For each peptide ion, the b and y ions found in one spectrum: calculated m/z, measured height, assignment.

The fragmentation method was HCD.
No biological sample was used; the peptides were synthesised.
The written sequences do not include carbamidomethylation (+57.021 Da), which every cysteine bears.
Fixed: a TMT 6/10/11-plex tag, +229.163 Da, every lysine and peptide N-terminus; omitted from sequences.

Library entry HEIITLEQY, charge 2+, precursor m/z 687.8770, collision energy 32
182.081 23 y1
310.140 16 y2
361.724 20 b4^2+
367.229 15 b1
412.247 48 b5^2+
439.182 2 y3
468.789 10 b6^2+
496.272 55 b2
533.311 15 b7^2+
609.356 100 b3
722.440 96 b4
823.488 85 b5
936.572 37 b6
1065.614 61 b7
1193.673 4 b8

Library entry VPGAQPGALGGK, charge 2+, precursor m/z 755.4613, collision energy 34
329.239 100 b1
376.276 4 y1
414.761 4 y7^2+
426.291 2 b2
433.297 6 y2
483.313 2 b3
490.319 21 y3
554.350 10 b4
591.346 43 y11^2+
603.403 11 y4
674.440 5 y5
682.409 18 b5
731.461 7 y6
828.514 86 y7
907.520 3 b8
956.573 3 y8
1020.604 1 b9
1084.631 4 y10
1181.684 81 y11

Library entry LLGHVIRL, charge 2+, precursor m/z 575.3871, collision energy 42
132.102 10 y1
288.203 13 y2
325.713 100 b4^2+
343.254 47 b1
375.247 25 b5^2+
401.287 6 y3
431.789 6 b6^2+
456.338 18 b2
500.355 5 y4
509.840 9 b7^2+
513.360 59 b3
637.414 7 y5
650.419 68 b4
694.436 30 y6
749.487 21 b5
807.520 30 y7
862.571 8 b6

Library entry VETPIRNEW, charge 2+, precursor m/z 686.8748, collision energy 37
205.097 8 y1
329.239 37 b1
334.140 1 y2
448.183 1 y3
458.281 60 b2
463.287 35 b6^2+
520.309 15 b7^2+
559.329 100 b3
584.830 32 b8^2+
604.284 10 y4
656.382 6 b4
717.368 2 y5
769.466 37 b5
814.421 34 y6
915.468 39 y7
925.567 2 b6
1044.511 35 y8

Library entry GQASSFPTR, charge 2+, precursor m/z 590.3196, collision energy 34
175.119 100 y1
276.167 3 y2
287.192 18 b1
304.164 11 y5^2+
373.219 22 y3
415.250 25 b2
486.287 17 b3
520.288 10 y4
573.319 26 b4
607.320 8 y5
660.351 56 b5
694.352 11 y6
765.389 15 y7
807.420 70 b6
893.448 8 y8
1005.520 18 b8

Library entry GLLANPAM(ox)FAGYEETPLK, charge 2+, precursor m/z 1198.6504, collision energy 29
287.192 6 b1
376.276 50 y1
400.276 26 b2
489.360 8 y2
513.360 39 b3
584.397 54 b4
586.413 78 y3
687.460 30 y4
698.440 100 b5
795.493 9 b6
816.503 16 y5
849.934 5 y13^2+
866.530 20 b7
945.545 15 y6
1013.565 14 b8
1055.558 5 y17^2+
1108.609 9 y7
1160.634 11 b9
1165.630 33 y8
1231.671 13 b10
1236.667 21 y9
1383.736 17 y10
1451.755 6 b12
1530.771 6 y11
1580.798 6 b13
1698.861 25 y13
1709.841 7 b14
1810.888 8 b15
1812.904 7 y14
1883.941 5 y15

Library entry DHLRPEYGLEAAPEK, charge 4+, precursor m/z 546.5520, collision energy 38
301.689 78 y3^2+
337.208 1 y4^2+
345.197 30 b1
376.224 5 b4^2+
376.276 78 y1
399.879 1 b8^3+
424.751 1 b5^2+
482.256 6 b2
489.272 15 b6^2+
505.318 75 y2
570.804 8 b7^2+
595.340 3 b3
599.314 64 b8^2+
602.371 93 y3
655.856 45 b9^2+
673.408 4 y4
720.378 100 b10^2+
751.441 3 b4
755.896 22 b11^2+
791.415 4 b12^2+
1197.621 3 b8
1310.705 1 b9

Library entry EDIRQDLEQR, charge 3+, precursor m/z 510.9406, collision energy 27
303.178 11 y2
474.240 62 b2
493.759 8 b6^2+
529.291 100 y8^2+
545.304 5 y4
614.822 14 b8^2+

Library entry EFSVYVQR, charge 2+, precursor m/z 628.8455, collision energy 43
175.119 100 y1
303.178 14 y2
359.213 45 b1
402.246 7 y3
506.281 19 b2
565.309 16 y4
593.313 60 b3
664.378 21 y5
692.382 49 b4
751.410 7 y6
855.445 22 b5
898.478 12 y7
954.513 2 b6

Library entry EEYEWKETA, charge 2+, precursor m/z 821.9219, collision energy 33
359.213 34 b1
488.255 51 b2
651.319 18 b3
662.353 46 b6^2+
677.403 27 y4
726.874 100 b7^2+
777.398 65 b8^2+
780.361 51 b4
863.482 42 y5
966.441 19 b5
992.525 19 y6
1155.588 27 y7
1284.631 23 y8